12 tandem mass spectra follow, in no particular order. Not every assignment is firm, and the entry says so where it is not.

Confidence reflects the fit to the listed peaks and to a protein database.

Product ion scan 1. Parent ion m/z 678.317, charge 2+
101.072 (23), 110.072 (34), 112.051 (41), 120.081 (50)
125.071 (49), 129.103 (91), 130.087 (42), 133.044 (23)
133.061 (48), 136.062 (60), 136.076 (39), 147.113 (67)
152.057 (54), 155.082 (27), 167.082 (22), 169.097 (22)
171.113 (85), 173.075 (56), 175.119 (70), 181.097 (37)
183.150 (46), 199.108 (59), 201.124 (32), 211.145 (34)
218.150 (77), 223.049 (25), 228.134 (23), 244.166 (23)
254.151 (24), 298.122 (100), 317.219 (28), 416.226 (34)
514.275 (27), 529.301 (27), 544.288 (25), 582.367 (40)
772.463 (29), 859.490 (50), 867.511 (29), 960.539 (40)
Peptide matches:
1. S(+79.97)MPTSGAVDLVAK 0.99
Bond coverage: 7 of 12
Explained peaks:
  129.103 y1-18
  130.087 y1-17
  147.113 y1
  201.124 y2-17
  218.150 y2
  228.134 int(GAV)
  298.122 b3-98
  317.219 y3
  529.301 y11(2+)
  772.463 y8
  859.490 y9
  960.539 y10

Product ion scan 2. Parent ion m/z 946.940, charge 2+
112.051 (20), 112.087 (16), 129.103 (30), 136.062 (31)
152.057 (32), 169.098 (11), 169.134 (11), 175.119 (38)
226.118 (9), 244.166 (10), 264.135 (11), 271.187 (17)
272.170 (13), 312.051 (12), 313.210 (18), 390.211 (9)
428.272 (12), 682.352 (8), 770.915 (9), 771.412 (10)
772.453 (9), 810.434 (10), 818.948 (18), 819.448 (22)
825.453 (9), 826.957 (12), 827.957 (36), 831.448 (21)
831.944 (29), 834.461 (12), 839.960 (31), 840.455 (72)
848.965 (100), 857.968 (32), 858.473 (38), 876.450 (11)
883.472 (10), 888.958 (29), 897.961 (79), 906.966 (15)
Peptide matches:
1. RRS(+79.97)VTSSVVGLS(+79.97)NGSAR 0.10
2. RRSVTS(+79.97)SVVGLS(+79.97)NGSAR 0.05
3. RRS(+79.97)VTSS(+79.97)VVGLSNGSAR 0.05
4. RRSVTSS(+79.97)VVGLS(+79.97)NGSAR 0.05
5. something unlisted 0.75
Explained peaks (best match):
  112.087 imm R-17
  175.119 y1
  313.210 b2
  390.211 y4
  897.961 precursor-98(2+)

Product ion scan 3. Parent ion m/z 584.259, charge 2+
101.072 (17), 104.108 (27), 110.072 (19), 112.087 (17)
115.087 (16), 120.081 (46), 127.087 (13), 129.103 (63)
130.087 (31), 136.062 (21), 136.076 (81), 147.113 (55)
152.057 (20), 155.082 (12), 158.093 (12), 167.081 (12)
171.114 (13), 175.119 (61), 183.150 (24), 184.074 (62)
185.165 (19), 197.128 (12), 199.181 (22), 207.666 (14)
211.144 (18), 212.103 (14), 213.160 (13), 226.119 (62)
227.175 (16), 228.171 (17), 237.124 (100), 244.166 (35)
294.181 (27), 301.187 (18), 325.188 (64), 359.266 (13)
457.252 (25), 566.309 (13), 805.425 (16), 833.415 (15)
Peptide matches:
1. TYS(+79.97)QNSLFK 0.60
2. TYSQNS(+79.97)LFK 0.15
3. T(+79.97)YSQNSLFK 0.10
Explained peaks (best match):
  101.072 imm Q
  120.081 imm F
  129.103 y1-18
  130.087 y1-17
  136.076 imm Y
  147.113 y1
  237.124 a2
  294.181 y2
  805.425 y7-98

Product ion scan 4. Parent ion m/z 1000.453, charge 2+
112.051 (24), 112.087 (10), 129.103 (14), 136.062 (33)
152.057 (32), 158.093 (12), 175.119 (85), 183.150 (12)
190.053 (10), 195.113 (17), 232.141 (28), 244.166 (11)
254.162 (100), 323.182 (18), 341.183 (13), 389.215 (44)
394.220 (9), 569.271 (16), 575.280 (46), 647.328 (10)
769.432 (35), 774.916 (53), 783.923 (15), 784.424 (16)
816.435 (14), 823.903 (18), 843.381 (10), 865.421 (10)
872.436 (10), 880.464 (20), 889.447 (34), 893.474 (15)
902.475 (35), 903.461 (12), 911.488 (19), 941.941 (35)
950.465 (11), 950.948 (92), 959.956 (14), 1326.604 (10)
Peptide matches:
1. ATT(+79.97)PGLTGRES(+79.97)PQAVAGAR 0.55
2. something unlisted 0.45
Explained peaks:
  112.087 imm R-17
  158.093 y1-17
  175.119 y1
  769.432 y8
  774.916 y16-98(2+)
  823.903 y16(2+)
  865.421 y17-98(2+)

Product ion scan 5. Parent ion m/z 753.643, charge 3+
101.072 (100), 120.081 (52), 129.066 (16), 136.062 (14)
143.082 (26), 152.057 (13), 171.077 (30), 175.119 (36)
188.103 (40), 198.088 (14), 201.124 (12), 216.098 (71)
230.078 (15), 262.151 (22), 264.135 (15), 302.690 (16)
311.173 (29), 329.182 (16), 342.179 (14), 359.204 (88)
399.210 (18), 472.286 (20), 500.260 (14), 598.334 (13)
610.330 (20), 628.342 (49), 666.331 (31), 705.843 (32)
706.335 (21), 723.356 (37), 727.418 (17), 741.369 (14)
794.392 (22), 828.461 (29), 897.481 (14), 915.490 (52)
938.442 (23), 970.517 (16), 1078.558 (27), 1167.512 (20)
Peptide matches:
1. NTTDQGMFVNDGSAGPS(+79.97)THSR 0.95
Bond coverage: 5 of 20
Explained peaks:
  101.072 imm Q
  120.081 imm F
  175.119 y1
  188.103 a2
  198.088 b2-18
  216.098 b2
  262.151 y2
  399.210 y3
  500.260 y4
  666.331 y6-98
  723.356 y7-98
  794.392 y8-98
  938.442 y10-98
  1167.512 y12-98

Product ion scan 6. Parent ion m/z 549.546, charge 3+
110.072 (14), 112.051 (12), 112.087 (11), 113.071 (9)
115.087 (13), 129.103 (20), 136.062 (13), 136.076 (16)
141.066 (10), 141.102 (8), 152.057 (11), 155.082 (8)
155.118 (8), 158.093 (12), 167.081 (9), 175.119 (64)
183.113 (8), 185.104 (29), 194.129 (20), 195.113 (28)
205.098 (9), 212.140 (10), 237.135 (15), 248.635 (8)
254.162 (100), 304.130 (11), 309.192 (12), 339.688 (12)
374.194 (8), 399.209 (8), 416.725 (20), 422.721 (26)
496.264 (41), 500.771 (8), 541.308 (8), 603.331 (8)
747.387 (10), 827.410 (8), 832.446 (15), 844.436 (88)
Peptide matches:
1. ADS(+79.97)YAEPGS(+79.97)LPSHR 0.65
2. ADSY(+79.97)AEPGS(+79.97)LPSHR 0.25
Explained peaks (best match):
  110.072 imm H
  112.087 imm R-17
  136.076 imm Y
  158.093 y1-17
  175.119 y1
  248.635 y4(2+)
  339.688 y6-98(2+)
  399.209 y3
  416.725 y8-98(2+)
  496.264 y4
  832.446 y8-98

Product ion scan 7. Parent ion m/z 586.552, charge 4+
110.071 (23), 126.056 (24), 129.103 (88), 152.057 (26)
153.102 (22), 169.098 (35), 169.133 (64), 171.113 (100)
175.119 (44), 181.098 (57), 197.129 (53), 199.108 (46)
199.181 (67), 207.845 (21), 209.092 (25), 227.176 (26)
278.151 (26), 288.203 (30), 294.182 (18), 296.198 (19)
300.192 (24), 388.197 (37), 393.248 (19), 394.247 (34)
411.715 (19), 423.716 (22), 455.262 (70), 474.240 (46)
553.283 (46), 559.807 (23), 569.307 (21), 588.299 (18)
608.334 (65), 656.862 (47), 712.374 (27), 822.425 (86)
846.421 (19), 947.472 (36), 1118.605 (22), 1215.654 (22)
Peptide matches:
1. TPPVVAST(+79.97)PTPPPAKPTAPSHGR 0.50
2. TPPVVASTPT(+79.97)PPPAKPTAPSHGR 0.30
3. TPPVVAS(+79.97)TPTPPPAKPTAPSHGR 0.05
Explained peaks (best match):
  110.071 imm H
  169.098 int(PA)
  169.133 int(PV-28)
  171.113 a2
  175.119 y1
  181.098 b2-18
  197.129 int(PV)
  199.108 b2
  278.151 b3-18
  294.182 int(PPV)
  296.198 int(PVV)
  393.248 int(PPVV)
  394.247 int(PPAK)
  411.715 y8(2+)
  553.283 y5
  559.807 y11(2+)
  608.334 y12(2+)
  656.862 y13(2+)
  822.425 y8
  846.421 y16(2+)
  1118.605 y11
  1215.654 y12

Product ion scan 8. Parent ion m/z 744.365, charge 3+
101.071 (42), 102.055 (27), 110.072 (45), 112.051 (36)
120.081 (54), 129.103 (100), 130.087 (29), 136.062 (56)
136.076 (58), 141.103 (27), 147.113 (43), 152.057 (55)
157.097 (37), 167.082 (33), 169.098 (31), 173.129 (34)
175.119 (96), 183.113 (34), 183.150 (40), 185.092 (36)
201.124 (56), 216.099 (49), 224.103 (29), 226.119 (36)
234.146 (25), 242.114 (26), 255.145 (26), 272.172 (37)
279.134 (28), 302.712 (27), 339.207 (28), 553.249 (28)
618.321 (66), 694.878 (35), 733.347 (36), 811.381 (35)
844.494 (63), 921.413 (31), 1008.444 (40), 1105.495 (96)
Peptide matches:
1. IAAT(+79.97)PPPTIIAPSGMDSTASPR 0.85
2. IAATPPPT(+79.97)IIAPSGMDSTASPR 0.05
Bond coverage: 7 of 21
Explained peaks (best match):
  175.119 y1
  224.103 int(PSG-18)
  242.114 int(PSG)
  255.145 y2-17
  272.172 y2
  339.207 b4-98
  553.249 y11(2+)
  618.321 y6
  733.347 y7
  811.381 b8-18
  844.494 b9-98
  921.413 y9
  1008.444 y10
  1105.495 y11

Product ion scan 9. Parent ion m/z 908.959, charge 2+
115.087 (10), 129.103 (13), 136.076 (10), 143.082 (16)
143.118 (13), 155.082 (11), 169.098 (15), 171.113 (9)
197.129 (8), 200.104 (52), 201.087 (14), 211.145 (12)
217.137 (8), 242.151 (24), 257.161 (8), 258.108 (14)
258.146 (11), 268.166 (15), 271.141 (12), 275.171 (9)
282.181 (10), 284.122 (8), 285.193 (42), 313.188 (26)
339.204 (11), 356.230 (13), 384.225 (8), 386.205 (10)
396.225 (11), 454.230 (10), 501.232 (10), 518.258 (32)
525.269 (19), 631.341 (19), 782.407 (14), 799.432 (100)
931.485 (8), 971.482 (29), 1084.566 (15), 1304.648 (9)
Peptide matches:
1. AAGLAEGYLGDPALNEQK 0.99
Bond coverage: 11 of 17
Explained peaks:
  115.087 a2
  129.103 y1-18
  136.076 imm Y
  143.082 b2
  143.118 int(GL-28)
  169.098 int(PA)
  171.113 int(GL)
  200.104 b3
  201.087 int(AE)
  242.151 int(AGL)
  257.161 y2-18
  258.108 int(EQ)
  258.146 y2-17
  275.171 y2
  282.181 int(PAL)
  285.193 a4
  313.188 b4
  356.230 a5
  384.225 b5
  386.205 y3-18
  396.225 int(PALN)
  501.232 y4-17
  518.258 y4
  525.269 int(PALNE)
  631.341 y5
  782.407 y7-17
  799.432 y7
  971.482 y9
  1084.566 y10
  1304.648 y12

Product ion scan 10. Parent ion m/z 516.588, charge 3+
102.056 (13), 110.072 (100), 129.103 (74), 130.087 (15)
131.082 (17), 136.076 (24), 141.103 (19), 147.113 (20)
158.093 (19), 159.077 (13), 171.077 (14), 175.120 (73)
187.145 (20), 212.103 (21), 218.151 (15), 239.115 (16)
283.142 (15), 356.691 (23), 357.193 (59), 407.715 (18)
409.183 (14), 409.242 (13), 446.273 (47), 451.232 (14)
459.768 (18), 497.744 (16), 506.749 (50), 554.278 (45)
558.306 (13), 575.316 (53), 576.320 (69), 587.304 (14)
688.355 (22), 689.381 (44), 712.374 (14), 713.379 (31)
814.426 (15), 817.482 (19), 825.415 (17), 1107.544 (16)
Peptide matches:
1. ASNPAPNAHTFQHR 0.90
Bond coverage: 6 of 13
Explained peaks:
  110.072 imm H
  131.082 a2
  158.093 y1-17
  159.077 b2
  175.120 y1
  283.142 int(NPA)
  451.232 int(PAPNA)
  554.278 y9(2+)
  587.304 y4
  688.355 y5
  825.415 y6
  1107.544 y9

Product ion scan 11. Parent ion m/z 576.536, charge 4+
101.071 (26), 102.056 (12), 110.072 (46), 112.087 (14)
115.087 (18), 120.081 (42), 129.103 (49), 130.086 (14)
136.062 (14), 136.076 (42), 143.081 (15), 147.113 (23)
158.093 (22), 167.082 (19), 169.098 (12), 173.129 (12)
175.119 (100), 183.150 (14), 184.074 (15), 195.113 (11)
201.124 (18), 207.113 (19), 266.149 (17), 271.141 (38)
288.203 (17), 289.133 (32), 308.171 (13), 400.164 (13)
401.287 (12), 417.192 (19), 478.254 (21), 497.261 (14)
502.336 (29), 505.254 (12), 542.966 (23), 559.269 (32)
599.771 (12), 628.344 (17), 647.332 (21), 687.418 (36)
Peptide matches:
1. LGHGSSLRGS(+79.97)PSASNGAGQTLLR 0.50
2. LGHGS(+79.97)SLRGSPSASNGAGQTLLR 0.10
3. LGHGSS(+79.97)LRGSPSASNGAGQTLLR 0.10
4. LGHGSSLRGSPS(+79.97)ASNGAGQTLLR 0.10
5. something unlisted 0.20
Explained peaks (best match):
  101.071 imm Q
  110.072 imm H
  112.087 imm R-17
  158.093 y1-17
  175.119 y1
  288.203 y2
  308.171 b3
  401.287 y3
  502.336 y4
  599.771 b12-18(2+)
  687.418 y6

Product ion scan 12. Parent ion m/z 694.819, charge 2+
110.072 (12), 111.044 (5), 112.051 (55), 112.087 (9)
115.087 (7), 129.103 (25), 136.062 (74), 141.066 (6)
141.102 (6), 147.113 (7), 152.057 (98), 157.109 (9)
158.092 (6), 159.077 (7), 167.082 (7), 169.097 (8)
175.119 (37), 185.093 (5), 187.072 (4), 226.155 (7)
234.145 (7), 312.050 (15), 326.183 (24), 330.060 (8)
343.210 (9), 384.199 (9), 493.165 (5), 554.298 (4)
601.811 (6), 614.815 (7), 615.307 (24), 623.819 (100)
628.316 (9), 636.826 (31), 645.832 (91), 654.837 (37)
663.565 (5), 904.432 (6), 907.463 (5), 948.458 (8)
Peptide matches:
1. RGT(+79.97)STSFTGAPAR 0.50
2. RGTS(+79.97)TSFTGAPAR 0.30
3. something unlisted 0.20
Explained peaks (best match):
  112.087 imm R-17
  157.109 y1-18
  158.092 y1-17
  175.119 y1
  326.183 y3-17
  343.210 y3
  384.199 b4-98
  554.298 y6-18
  645.832 precursor-98(2+)
  907.463 y9
  948.458 b10-98

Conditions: Sample organism: Neurospora crassa. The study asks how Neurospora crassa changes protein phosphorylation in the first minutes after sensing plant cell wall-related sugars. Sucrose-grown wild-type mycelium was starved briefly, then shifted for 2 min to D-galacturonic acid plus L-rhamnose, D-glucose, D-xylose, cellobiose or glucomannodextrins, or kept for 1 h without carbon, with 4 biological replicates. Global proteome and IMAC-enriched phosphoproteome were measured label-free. The digesting enzyme was trypsin. Measured on Q Exactive.